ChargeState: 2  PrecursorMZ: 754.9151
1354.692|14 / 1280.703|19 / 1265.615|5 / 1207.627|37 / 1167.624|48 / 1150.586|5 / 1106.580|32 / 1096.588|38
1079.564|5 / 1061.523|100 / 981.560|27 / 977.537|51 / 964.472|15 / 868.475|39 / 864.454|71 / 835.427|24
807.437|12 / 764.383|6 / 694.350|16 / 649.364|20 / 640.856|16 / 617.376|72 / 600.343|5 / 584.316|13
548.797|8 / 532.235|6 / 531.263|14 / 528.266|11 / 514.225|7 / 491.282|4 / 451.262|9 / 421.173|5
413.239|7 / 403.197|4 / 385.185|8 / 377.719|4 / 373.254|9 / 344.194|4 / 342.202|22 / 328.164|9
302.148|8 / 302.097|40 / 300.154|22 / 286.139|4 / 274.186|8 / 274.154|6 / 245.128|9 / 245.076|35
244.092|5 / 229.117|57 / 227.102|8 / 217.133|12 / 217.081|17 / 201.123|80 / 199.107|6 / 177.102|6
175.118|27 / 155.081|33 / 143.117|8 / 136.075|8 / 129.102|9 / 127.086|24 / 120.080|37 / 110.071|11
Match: DILADINHPFVVR
Confidence: 99%
Mass error: +0.6 ppm
Cleavages seen: 10 of 12
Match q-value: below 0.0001
Source protein: non-specific serine/threonine protein kinase (MEDL_26216, A0A8S3RZG8)
Organism: Mytilus edulis
Neutral mass: 1507.816 Da
Explained peaks:
Imm-H 110.071
Imm-F 120.080
y1 175.118
a2 201.123
internal PF-CO 217.133
b2 229.117
internal PF 245.128
y2 274.186
internal LAD 300.154
b3 342.202
internal PFV 344.194
y3 373.254
y6++ 377.719
b4 413.239
y8++ 491.282
b5 528.266
y9++ 548.797
y10++ 584.316
y5-NH3 600.343
y5 617.376
y11++ 640.856
y7 868.475
y8 981.560
y9-NH3 1079.564
y9 1096.588
y10-NH3 1150.586
y10 1167.624
y11 1280.703
Likely also present: GPFTEIGINEYLR, 2+, precursor 754.89. Ions: b2 155.081, b3 302.148, b4 403.197, y3 451.262, b5 532.235, y5 694.350, y6 807.437, y7 864.454, y8 977.537, y9 1106.580, y10 1207.627, y11 1354.692

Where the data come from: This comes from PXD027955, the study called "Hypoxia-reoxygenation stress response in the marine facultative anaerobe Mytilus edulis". The biological source of the sample is Mytilus edulis. The proteins underwent trypsin digestion. Which instrument? Q Exactive.